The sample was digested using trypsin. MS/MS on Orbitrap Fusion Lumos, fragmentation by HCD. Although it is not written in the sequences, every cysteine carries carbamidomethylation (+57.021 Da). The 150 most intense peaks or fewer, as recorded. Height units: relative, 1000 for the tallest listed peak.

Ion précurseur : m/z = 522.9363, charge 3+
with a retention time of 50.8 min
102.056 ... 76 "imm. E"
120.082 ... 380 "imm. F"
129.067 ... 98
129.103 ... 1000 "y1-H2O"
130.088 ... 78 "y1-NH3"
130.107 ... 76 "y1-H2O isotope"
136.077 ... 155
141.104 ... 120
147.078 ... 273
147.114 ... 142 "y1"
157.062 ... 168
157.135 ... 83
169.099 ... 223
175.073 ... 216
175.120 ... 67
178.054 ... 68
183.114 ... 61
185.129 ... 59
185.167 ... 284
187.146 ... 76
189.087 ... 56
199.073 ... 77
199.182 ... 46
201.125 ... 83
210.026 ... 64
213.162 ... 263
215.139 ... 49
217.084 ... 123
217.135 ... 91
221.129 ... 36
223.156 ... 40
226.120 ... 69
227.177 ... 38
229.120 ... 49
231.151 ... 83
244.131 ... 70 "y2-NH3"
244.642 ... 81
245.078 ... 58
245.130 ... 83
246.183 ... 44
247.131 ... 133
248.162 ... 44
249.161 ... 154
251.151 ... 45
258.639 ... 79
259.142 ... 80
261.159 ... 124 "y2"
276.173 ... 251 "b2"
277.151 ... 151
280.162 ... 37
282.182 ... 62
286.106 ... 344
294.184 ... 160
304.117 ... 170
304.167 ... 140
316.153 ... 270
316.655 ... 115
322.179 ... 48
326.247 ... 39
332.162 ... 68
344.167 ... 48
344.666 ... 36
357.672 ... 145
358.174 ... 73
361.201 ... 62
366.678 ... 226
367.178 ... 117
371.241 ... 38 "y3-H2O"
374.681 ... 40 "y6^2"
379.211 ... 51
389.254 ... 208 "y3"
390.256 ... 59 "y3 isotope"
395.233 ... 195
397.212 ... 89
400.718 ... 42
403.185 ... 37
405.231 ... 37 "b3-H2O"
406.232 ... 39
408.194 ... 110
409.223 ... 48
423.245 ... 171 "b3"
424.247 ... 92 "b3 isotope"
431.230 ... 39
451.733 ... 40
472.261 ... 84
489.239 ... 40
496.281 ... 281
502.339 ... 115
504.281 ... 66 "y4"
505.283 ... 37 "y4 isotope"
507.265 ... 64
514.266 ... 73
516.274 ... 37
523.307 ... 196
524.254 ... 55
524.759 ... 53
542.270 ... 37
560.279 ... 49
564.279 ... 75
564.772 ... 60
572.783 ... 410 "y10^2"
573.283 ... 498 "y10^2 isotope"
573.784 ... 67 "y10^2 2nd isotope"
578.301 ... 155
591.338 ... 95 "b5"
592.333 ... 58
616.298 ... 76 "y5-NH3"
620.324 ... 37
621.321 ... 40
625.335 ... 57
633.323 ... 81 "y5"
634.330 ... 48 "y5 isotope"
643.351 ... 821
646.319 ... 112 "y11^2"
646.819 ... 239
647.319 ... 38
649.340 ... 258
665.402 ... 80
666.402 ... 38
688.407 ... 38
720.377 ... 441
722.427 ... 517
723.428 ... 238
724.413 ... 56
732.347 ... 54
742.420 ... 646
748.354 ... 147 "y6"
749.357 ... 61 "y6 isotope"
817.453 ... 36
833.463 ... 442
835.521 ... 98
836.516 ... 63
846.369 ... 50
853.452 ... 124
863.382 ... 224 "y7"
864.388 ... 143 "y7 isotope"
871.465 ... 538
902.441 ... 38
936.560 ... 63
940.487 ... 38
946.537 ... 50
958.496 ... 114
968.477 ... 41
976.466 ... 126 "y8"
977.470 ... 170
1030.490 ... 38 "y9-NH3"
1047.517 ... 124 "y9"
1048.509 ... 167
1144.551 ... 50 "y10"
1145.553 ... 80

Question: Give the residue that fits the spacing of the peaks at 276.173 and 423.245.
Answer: Taking the difference yields 147.072, in agreement with phenylalanine (F), residue mass 147.068.

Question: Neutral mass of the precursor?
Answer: 1565.787 Da, i.e. (m/z − 1.00728) × 3.

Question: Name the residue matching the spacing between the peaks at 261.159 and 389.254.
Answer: The separation is 128.095, consistent with lysine (K) at residue mass 128.095.

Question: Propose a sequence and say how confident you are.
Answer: {"FKFPALDDEDKNK": "99%"}
Probably co-isolated: HIQHDTIGYLLTR (3+, m/z 522.96): 175.120 y1 | 251.151 b2 | 379.211 b3 | 502.339 y4 | 516.274 b4 | 665.402 y5 | 722.427 y6 | 732.347 b6 | 936.560 y8